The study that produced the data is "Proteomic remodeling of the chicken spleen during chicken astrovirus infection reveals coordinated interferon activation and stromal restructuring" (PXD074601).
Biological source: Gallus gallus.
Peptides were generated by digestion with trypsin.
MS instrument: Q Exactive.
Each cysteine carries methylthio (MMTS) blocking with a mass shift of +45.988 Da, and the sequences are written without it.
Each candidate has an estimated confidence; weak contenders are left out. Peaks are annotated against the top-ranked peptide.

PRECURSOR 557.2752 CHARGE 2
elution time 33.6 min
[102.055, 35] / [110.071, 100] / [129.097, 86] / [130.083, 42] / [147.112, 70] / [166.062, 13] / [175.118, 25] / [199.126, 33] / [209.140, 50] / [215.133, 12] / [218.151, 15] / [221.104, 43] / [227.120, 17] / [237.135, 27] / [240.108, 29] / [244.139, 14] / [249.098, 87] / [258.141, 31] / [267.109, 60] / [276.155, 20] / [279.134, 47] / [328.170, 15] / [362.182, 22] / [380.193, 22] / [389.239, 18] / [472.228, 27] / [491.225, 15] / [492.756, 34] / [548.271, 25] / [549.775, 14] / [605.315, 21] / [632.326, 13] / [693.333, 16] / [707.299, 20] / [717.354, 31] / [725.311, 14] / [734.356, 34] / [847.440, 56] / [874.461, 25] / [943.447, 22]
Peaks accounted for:
  102.055 a1
  110.071 imm H
  147.112 y1
  249.098 b2-H2O
  267.109 b2
  276.155 y2
  362.182 b3-H2O
  380.193 b3
  389.239 y3
  491.225 b4-H2O
  492.756 y8²⁺
  548.271 prec-H2O²⁺
  605.315 y5
  707.299 b6-H2O
  725.311 b6
  734.356 y6
  847.440 y7
Top candidate: EHLESELEK (confidence 99%)
Precursor mass error: +0.8 ppm
Intensity explained: 50%
Backbone bonds with an ion: 7 of 8
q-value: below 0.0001
Neutral mass: 1112.536 Da
Stretches of unproven order: S5-E6